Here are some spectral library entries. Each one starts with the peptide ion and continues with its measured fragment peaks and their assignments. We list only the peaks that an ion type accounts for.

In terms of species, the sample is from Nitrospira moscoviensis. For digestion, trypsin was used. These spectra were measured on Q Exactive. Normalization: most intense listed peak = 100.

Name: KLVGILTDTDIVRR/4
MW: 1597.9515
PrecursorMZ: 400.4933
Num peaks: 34
112.09 14 immonium R-NH3
143.12 16 internal-GI-CO
158.09 14 y1-NH3
171.11 6 internal-GI
175.12 100 y1
185.16 14 internal-LV-CO
187.14 6 internal-LT-CO
189.09 14 internal-TD-CO
213.16 9 internal-LV
214.19 7 a2
215.14 6 internal-LT
217.08 22 internal-TD
242.18 8 b2
270.18 10 internal-LVG
272.19 70 y4^2+
314.19 9 y2-NH3
321.19 10 y5-NH3^2+
323.24 8 b3-H2O
380.23 93 y6^2+
398.27 19 b4
413.26 11 y3-NH3
429.23 7 y7-NH3^2+
437.74 42 y7^2+
479.26 8 y8-H2O^2+
483.36 24 a5
488.26 89 y8^2+
511.36 56 b5
526.34 12 y4-NH3
535.80 23 y9-H2O^2+
543.37 8 y4
544.81 7 y9^2+
545.31 8 y9^2+ M+1
620.85 6 y11-H2O^2+
641.37 12 y5-NH3
Estimated confidence: high, 99%

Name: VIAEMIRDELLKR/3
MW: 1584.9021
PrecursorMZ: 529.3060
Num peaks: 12
158.09 4 y1-NH3
175.12 38 y1
185.16 57 a2
200.14 3 y3-NH3^2+
213.16 15 b2
587.34 14 y9^2+
651.86 10 y10^2+
658.42 4 y5
678.87 9 y11-NH3^2+
687.38 100 y11^2+
743.92 17 y12^2+
773.45 6 y6
Estimated confidence: high, 99%